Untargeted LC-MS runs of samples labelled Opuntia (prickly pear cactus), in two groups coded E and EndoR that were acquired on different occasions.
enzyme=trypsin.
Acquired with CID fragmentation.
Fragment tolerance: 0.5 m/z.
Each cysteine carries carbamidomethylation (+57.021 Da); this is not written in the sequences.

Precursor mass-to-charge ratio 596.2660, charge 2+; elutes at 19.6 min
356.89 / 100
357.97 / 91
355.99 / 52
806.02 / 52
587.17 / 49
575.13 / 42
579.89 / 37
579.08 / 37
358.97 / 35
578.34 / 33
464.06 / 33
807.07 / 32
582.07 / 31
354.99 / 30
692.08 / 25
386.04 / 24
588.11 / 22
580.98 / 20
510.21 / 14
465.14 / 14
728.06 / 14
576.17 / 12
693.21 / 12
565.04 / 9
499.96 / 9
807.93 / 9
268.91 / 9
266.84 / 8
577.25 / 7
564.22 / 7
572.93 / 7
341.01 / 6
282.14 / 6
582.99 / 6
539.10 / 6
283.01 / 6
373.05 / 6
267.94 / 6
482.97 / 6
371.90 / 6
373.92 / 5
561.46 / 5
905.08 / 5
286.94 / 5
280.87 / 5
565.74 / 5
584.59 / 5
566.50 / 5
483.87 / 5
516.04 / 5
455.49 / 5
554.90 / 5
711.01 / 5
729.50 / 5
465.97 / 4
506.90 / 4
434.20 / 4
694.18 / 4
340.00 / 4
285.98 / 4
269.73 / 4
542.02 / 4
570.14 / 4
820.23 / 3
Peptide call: GDNVNVESSDR [99%]
PTMs: none; Chemical formula: C45H74N16O22; Calculated mass: 1190.5164 Da; Explained intensity: 30%; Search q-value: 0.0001
Annotated peaks: 268.91 is b3-18, 286.94 is b3, 386.04 is b4, 464.06 is y4, 465.14 is y4 M+1, 482.97 is b5-17, 499.96 is b5, 510.21 is y9^2, 587.17 is precursor-18^2, 692.08 is y6, 693.21 is y6 M+1, 711.01 is b7-17, 728.06 is b7, 806.02 is y7, 807.07 is y7 M+1, 905.08 is y8